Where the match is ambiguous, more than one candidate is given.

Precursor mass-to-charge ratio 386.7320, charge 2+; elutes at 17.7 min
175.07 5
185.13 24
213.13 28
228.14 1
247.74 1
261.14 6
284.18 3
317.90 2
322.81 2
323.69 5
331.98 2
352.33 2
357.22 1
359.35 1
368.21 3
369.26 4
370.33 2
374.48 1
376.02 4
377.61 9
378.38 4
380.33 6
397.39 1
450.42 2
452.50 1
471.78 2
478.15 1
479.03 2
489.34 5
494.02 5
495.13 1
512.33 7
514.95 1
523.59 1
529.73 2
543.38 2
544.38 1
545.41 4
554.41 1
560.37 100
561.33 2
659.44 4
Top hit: IVAIDNK
Est. probability: 0.95
Chemical formula: C34H61N9O11
Calculated mass: 771.4491 Da
Share of listed intensity explained: 75%
Backbone bonds with an ion: 5 of 6
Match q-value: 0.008
Fragment ions:
261.14	y2
376.02	y3
489.34	y4
560.37	y5
659.44	y6
213.13	b2
284.18	b3
512.33	b5
185.13	a2
369.26	a4
377.61	parent-H2O^2+
561.33	y5 isotope

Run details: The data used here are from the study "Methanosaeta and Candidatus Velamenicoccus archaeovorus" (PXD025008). Proteolysis: trypsin. The spectra come from LTQ Orbitrap Velos, and fragmentation was by CID. Fragment tolerance: 0.5 m/z.